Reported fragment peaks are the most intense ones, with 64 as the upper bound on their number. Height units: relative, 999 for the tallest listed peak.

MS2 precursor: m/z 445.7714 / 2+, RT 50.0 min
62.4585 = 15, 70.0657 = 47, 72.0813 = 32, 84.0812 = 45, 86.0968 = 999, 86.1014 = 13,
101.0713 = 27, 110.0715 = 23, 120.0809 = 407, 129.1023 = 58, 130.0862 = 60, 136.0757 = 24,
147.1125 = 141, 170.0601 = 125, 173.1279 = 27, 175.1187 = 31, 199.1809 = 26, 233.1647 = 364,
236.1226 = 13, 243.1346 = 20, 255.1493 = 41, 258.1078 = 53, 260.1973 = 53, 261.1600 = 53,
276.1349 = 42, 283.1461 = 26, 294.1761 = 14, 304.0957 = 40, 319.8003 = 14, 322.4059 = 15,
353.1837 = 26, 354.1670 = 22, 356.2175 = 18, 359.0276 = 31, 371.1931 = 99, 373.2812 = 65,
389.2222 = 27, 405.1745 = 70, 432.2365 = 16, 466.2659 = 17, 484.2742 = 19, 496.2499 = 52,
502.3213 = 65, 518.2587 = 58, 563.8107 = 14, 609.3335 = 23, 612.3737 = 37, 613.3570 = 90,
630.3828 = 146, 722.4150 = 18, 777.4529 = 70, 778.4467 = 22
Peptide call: LFQELIK
Reliability: 99%
Modified residues: none | Elemental formula: C43H71N9O11 | Calculated monoisotopic mass: 889.5273 Da | Error: +1.1 ppm | Intensity explained: 81% | Cleavages seen: 6 of 6 | Order taken from the database: none
Ion assignments: [(147.1125, "y1"), (260.1973, "y2"), (373.2812, "y3"), (502.3213, "y4"), (630.3828, "y5"), (777.4529, "y6"), (261.1600, "b2"), (389.2222, "b3"), (518.2587, "b4"), (129.1023, "y1-18"), (130.0862, "y1-17"), (612.3737, "y5-18"), (613.3570, "y5-17"), (233.1647, "a2"), (243.1346, "internal EL"), (258.1078, "internal QE"), (276.1349, "internal FQ"), (353.1837, "internal QEL-18"), (356.2175, "internal ELI"), (371.1931, "internal QEL"), (405.1745, "internal FQE"), (484.2742, "internal QELI"), (84.0812, "Imm-K-17"), (86.0968, "Imm-L/I"), (101.0713, "Imm-Q"), (120.0809, "Imm-F")]

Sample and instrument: Source organism: Maribacter sp. MAR_2009_72. Recorded for this sample: strain: MAR_2009_72 (DSM 29384); material: cells; medium: HaHa_100V with 0.3 g/L casamino acids; treatment: galactose; dose: 2 g/L; time: harvest at OD600 0.25. The peptides result from digestion with trypsin. The fragmentation method was HCD, and the measurements were made on Q Exactive HF.